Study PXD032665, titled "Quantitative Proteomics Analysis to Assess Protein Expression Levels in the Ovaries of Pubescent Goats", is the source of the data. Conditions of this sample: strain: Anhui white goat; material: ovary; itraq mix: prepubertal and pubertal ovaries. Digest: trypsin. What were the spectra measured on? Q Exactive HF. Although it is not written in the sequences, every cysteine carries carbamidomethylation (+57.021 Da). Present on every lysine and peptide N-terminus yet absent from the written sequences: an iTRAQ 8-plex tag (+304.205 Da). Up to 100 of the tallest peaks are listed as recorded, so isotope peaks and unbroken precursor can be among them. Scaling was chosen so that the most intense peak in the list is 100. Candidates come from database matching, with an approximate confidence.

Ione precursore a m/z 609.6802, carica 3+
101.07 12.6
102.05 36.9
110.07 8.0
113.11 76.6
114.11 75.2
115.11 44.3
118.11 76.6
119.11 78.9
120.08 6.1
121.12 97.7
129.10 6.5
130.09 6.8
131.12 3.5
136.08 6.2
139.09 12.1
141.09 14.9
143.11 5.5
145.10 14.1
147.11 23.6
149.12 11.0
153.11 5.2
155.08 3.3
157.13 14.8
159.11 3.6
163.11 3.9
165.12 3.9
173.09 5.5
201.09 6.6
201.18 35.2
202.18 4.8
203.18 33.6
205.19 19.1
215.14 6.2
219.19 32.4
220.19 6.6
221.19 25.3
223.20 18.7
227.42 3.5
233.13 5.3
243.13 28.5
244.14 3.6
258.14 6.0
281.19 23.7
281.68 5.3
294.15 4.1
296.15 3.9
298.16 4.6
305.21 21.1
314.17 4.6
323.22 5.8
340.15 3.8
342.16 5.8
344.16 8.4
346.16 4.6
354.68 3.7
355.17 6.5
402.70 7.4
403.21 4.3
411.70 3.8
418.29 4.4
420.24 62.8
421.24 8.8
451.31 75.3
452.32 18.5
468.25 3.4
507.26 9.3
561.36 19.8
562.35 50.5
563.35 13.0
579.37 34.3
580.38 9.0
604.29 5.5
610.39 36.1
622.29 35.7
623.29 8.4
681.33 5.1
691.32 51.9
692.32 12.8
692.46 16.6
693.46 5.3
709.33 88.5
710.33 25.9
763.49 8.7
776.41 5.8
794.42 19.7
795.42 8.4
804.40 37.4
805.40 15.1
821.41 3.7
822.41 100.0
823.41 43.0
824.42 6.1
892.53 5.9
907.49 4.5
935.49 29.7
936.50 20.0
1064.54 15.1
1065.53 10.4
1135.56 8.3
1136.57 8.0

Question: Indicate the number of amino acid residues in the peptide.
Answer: The peptide has 11 residues.

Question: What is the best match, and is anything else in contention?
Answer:
- N[Deamidated]SDSILEAIQK	very high

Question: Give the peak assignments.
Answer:
101.07: Q immonium
102.05: E immonium
113.11: tag reporter
114.11: tag reporter
115.11: tag reporter
118.11: tag reporter
119.11: tag reporter
121.12: tag reporter
173.09: EA-CO internal
201.09: EA internal
215.14: LE-CO internal
243.13: LE internal
244.14: LE internal isotope
305.21: intact tag
314.17: LEA internal
420.24: b1
421.24: b1 isotope
451.31: y1
452.32: y1 isotope
507.26: b2
561.36: y2-H2O
562.35: y2-NH3
563.35: y2-NH3 isotope
579.37: y2
580.38: y2 isotope
604.29: b3-H2O
622.29: b3
623.29: b3 isotope
681.33: a4
691.32: b4-H2O
692.32: b4-H2O isotope
692.46: y3
693.46: y3 isotope
709.33: b4
710.33: b4 isotope
763.49: y4
794.42: a5
795.42: a5 isotope
804.40: b5-H2O
805.40: b5-H2O isotope
822.41: b5
823.41: b5 isotope
824.42: b5 2nd isotope
892.53: y5
907.49: a6
935.49: b6
936.50: b6 isotope
1064.54: b7
1135.56: b8
1136.57: b8 isotope

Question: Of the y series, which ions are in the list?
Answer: y1, y2, y3, y4 and y5.